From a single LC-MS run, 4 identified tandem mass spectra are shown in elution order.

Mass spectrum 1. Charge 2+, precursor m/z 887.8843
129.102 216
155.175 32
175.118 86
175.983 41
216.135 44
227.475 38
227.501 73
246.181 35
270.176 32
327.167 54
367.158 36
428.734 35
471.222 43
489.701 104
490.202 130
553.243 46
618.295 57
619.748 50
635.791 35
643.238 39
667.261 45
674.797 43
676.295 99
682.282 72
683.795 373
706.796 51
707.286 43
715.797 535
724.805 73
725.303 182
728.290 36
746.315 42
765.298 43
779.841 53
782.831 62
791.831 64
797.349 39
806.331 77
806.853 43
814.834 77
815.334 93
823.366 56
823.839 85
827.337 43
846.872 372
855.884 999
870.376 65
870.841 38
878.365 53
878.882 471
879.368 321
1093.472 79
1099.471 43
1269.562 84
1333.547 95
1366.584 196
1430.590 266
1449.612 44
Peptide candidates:
1. ESKPPDSSKDEC(+57.02)M(+15.99)VK and a sodium ion in place of a proton (+21.982 Da), position not fixed by the fragments (0.90)
Peaks accounted for: 246.181 y(2), 553.243 y(4), 682.282 y(5), 1099.471 y(9), 1333.547 y(11), 667.261 y(11)²⁺, 1430.590 y(12), 715.797 y(12)²⁺, 779.841 y(13)²⁺, 823.366 y(14)²⁺, 676.295 b(6), 1093.472 b(10), 765.298 b(13)²⁺, 814.834 b(14)²⁺, 129.102 y(1)-H2O, 618.295 y(5)-CH4SO, 1366.584 y(12)-CH4SO, 683.795 y(12)-CH4SO²⁺, 706.796 y(12)-H2O²⁺, 707.286 y(12)-NH3²⁺, 327.167 b(3)-H2O, 806.331 b(14)-NH3²⁺, 855.884 parent-CH4SO²⁺, 878.882 parent-H2O²⁺, 879.368 parent-NH3²⁺, 815.334 b(14)²⁺ 13C

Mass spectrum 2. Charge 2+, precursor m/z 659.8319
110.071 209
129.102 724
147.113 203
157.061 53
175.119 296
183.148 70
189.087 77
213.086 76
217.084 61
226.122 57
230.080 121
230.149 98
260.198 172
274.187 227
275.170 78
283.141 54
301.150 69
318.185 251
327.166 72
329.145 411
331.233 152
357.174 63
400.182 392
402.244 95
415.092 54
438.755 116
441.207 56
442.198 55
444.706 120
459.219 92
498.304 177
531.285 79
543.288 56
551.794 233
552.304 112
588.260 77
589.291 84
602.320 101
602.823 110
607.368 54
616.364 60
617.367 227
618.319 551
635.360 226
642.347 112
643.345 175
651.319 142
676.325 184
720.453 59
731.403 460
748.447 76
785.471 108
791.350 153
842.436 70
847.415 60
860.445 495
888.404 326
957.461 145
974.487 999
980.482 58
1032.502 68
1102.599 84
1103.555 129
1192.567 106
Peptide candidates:
1. N(+0.98)TKNEISELNR (0.99)
Peaks accounted for: 175.119 y(1), 402.244 y(3), 531.285 y(4), 618.319 y(5), 731.403 y(6), 860.445 y(7), 974.487 y(8), 551.794 y(9)²⁺, 602.320 y(10)²⁺, 217.084 b(2), 459.219 b(4), 588.260 b(5), 301.150 y(5)-NH3²⁺, 842.436 y(7)-H2O, 957.461 y(8)-NH3, 327.166 b(3)-H2O, 441.207 b(4)-H2O, 189.087 a(2), 651.319 parent-NH3²⁺, 230.149 int(TK), 357.174 int(NEI), 602.823 y(10)²⁺ 13C

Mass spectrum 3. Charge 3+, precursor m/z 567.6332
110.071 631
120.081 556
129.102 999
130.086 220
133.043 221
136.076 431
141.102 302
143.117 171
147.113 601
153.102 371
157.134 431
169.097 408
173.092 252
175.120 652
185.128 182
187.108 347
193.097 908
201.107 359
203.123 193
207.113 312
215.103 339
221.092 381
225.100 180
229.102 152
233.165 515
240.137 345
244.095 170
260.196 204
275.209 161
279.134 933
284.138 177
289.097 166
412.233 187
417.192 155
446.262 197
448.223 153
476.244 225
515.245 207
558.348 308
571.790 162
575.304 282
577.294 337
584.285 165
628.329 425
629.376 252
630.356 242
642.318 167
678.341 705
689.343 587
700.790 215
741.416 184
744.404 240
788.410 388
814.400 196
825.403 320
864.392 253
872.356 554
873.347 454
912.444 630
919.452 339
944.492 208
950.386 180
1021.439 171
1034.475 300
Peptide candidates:
1. KEEQLLEQQEGQ(+0.98)LK (0.85)
Peaks accounted for: 147.113 y(1), 260.196 y(2), 446.262 y(4), 575.304 y(5), 515.245 b(4), 628.329 b(5), 741.416 b(6), 129.102 y(1)-H2O, 130.086 y(1)-NH3, 814.400 y(7)-NH3, 240.137 b(2)-H2O

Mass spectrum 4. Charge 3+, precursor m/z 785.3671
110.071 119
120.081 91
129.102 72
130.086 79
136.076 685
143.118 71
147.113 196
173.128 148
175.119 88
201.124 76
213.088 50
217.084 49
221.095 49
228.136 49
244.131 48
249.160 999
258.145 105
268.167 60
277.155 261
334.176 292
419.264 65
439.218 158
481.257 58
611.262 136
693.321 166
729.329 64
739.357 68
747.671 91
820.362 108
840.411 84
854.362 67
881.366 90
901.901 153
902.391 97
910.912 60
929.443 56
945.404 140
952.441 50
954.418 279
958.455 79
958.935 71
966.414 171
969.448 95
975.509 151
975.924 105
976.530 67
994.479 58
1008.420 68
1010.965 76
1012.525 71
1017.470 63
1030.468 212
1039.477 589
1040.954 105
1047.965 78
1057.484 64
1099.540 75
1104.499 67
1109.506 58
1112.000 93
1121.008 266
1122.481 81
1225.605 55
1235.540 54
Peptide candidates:
1. LYGISLC(+57.02)QAILDETKGDYEK + a calcium ion in place of two protons (+37.947 Da) (site open) (0.90)
Peaks accounted for: 147.113 y(1), 439.218 y(3), 611.262 y(5), 739.357 y(6), 840.411 y(7), 969.448 y(8), 854.362 y(14)²⁺, 910.912 y(15)²⁺, 954.418 y(16)²⁺, 1010.965 y(17)²⁺, 1039.477 y(18)²⁺, 693.321 y(18)³⁺, 1121.008 y(19)²⁺, 747.671 y(19)³⁺, 277.155 b(2), 334.176 b(3), 958.455 b(17)²⁺, 1104.499 b(19)²⁺, 129.102 y(1)-H2O, 130.086 y(1)-NH3, 258.145 y(2)-H2O, 952.441 y(8)-NH3, 901.901 y(15)-H2O²⁺, 902.391 y(15)-NH3²⁺, 945.404 y(16)-H2O²⁺, 1030.468 y(18)-H2O²⁺, 1112.000 y(19)-H2O²⁺, 249.160 a(2), 173.128 int(IS-CO), 201.124 int(IS), 136.076 immonium Y

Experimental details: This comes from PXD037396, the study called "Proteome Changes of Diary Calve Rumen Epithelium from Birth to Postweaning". Sample species: Bos taurus. Recorded for this sample: strain: Holstein; material: rumen epithelium. Protein cleavage by trypsin. Instrument and fragmentation method: Q Exactive HF, HCD.